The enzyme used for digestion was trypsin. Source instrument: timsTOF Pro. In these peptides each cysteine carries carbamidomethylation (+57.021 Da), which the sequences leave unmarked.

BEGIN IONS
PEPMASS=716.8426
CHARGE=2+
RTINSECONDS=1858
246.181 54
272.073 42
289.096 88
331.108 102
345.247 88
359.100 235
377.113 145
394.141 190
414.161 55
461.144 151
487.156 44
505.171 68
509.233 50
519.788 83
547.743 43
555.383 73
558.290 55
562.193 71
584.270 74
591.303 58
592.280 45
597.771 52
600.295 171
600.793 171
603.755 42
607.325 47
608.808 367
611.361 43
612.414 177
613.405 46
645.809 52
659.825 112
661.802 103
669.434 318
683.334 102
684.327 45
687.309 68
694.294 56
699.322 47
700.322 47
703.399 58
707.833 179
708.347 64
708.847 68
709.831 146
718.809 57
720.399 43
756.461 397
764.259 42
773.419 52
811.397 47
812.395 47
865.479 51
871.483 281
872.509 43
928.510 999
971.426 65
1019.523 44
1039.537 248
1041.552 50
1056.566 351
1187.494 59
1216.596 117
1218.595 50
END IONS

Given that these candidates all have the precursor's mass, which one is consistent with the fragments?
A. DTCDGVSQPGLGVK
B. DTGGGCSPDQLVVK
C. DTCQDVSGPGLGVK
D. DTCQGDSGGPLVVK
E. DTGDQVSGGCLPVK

Option D.

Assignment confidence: secure
Ions assigned: 246.18 [y2], 289.10 [int. CQ], 345.25 [y3], 359.10 [b3-18], 377.11 [b3], 461.14 [int. CQGD], 487.16 [b4-18], 505.17 [b4], 519.79 [y11-18(2+)], 555.38 [y5], 562.19 [b5], 600.30 [y12-17(2+)], 600.79 [y12-17(2+) 13C], 608.81 [y12(2+)], 612.41 [y6], 669.43 [y7], 707.83 [prec-18(2+)], 756.46 [y8], 764.26 [b7], 871.48 [y9], 928.51 [y10], 1039.54 [y11-17], 1056.57 [y11], 1187.49 [b12], 1216.60 [y12]